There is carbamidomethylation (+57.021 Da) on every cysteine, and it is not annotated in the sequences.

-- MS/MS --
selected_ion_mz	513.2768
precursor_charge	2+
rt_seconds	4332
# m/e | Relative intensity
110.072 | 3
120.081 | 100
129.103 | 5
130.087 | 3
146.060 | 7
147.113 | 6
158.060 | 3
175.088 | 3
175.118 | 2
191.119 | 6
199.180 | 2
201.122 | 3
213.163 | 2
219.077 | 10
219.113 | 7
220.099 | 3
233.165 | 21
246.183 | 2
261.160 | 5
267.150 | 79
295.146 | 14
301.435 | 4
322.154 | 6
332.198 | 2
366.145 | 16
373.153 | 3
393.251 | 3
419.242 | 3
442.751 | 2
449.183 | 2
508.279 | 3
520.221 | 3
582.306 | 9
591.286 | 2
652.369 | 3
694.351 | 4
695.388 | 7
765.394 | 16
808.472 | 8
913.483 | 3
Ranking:
* FLAWDFVK (highly likely, 95%)
Mods: none; Elemental formula: C53H72N10O11; Calculated mass: 1024.5382 Da; Protein's organism: Danio rerio; Measured neutral mass: 1024.539 Da; Termini: one end was not made by the enzyme
Ion assignments:
imm(F): 120.081
y1-H2O: 129.103
y1-NH3: 130.087
y1: 147.113
a2: 233.165
y2: 246.183
b2: 261.160
b3: 332.198
int AWD: 373.153
y3: 393.251
int WDF: 449.183
y4: 508.279
int AWDF: 520.221
y5: 694.351
y6: 765.394

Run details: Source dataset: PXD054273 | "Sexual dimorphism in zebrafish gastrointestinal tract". Sample from Danio rerio. Proteins were cut into peptides with trypsin. Instrument: Q Exactive HF, HCD.